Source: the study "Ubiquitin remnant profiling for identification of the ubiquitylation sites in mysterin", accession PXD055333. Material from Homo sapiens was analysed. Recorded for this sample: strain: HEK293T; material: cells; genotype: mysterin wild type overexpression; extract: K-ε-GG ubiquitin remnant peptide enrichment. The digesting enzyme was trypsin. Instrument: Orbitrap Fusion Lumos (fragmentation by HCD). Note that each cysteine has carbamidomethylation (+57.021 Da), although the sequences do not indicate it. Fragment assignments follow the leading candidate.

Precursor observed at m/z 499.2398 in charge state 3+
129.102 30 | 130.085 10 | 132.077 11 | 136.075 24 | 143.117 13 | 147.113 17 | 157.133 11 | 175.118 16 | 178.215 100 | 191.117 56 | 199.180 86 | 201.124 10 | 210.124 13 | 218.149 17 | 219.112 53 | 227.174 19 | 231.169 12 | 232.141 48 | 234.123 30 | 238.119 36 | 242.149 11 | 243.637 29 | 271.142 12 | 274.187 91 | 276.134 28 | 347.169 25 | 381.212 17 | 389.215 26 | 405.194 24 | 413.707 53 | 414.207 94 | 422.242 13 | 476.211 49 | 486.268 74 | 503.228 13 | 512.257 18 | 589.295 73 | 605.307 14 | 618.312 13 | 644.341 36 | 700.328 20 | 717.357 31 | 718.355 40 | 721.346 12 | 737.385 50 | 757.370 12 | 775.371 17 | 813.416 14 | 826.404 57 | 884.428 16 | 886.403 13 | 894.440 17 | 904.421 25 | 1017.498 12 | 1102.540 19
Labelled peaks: {"175.12": "y1 +R", "274.19": "y2 +V", "389.22": "y3 +D", "486.27": "y4 +P", "243.64": "y4^2", "644.34": "y6 +GT", "775.37": "y7 +M", "904.42": "y8 +E", "219.11": "b2 +FA", "721.35": "b5 +MK(gg)E", "757.37": "y7-H2O", "886.40": "y8-H2O", "191.12": "a2", "503.23": "int MK(gg)E"}
Top hit: FAMK(gg)EMGTPDVR (confidence 0.99)
Formula: C63H102N18O20S2
Calculated monoisotopic mass: 1494.6959 Da
Share of listed intensity explained: 28%
Source protein: Large ribosomal subunit protein eL31 (RPL31, P62899)
Protein's organism: Homo sapiens
Precursor neutral mass: 1494.698 Da
Order not fixed by the main ion series: F1-A2, M3-K4, G7-T8